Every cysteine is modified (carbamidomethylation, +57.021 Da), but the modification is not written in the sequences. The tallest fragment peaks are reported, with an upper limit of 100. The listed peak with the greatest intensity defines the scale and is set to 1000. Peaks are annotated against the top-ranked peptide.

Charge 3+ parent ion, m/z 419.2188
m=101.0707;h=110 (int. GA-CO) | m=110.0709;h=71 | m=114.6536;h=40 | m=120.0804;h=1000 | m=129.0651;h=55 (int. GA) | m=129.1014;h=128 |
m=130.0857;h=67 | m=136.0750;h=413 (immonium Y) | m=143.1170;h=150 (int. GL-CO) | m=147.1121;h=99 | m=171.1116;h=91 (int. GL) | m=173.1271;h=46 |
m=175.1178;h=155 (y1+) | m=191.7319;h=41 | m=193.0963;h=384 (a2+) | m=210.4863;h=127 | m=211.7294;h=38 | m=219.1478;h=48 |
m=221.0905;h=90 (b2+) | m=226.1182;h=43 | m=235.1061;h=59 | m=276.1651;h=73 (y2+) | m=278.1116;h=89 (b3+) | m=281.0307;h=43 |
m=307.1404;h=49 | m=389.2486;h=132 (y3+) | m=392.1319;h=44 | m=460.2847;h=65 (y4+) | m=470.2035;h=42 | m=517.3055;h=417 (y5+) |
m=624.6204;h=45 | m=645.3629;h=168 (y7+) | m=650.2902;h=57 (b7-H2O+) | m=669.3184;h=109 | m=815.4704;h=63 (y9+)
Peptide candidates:
* GYGYGLGAGALTR | 99%
Modified residues: none
Precursor error: -0.9 ppm
Bond coverage: 9 of 12
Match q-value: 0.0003
Source protein: Cysteine and glycine-rich protein 1-like (LOC116306377, A0A6P8IYN5)

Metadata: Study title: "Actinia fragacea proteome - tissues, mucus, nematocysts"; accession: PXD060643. The sample was taken from Actinia fragacea. Protein digestion was performed with trypsin. Acquired on Q Exactive HF.